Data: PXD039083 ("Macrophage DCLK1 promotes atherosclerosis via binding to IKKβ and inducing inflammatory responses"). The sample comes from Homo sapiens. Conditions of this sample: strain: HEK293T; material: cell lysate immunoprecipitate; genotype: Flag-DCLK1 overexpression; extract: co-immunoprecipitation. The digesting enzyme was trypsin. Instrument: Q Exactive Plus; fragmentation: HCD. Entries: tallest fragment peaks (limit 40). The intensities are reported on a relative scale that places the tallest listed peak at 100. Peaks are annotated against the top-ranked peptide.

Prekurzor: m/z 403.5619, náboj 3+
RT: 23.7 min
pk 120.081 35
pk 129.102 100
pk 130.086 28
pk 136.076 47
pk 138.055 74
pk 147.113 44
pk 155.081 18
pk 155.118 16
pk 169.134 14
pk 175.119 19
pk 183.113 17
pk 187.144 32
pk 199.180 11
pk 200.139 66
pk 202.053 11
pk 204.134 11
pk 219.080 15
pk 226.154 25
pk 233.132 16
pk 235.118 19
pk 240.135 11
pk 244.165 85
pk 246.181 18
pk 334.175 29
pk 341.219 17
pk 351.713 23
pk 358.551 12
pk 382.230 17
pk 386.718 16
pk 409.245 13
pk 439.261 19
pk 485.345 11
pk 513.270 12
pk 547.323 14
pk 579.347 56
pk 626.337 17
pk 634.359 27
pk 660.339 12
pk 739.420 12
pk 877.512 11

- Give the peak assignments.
  129.102 [y1-H2O+]; 244.165 [y2+]; 147.113 [y1+]; 120.081 [F immonium]; 130.086 [y1-NH3+]; 226.154 [y2-H2O+]; 439.261 [y8++]; 155.081 [b2-CH4SO+]; 382.230 [precursor-CH4SO+++]; 219.080 [b2+]; 660.339 [b7-CH4SO+]; 513.270 [b6-CH4SO+]; 877.512 [y8+]; 485.345 [y4+]

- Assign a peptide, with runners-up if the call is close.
  AM[Oxidation]LSTGFKIPK
Confidence in the match: very strong

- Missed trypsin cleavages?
  1, located after K8.

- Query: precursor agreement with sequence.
  The m/z calculates to 403.5618, so the error is +0.3 ppm.

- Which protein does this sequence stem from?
  Multifunctional protein CAD (CAD, P27708), residues 1302 to 1312.

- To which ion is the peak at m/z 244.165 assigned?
  Identity of m/z 244.165: y2+ - the last 2 residues (PK), charge 1+.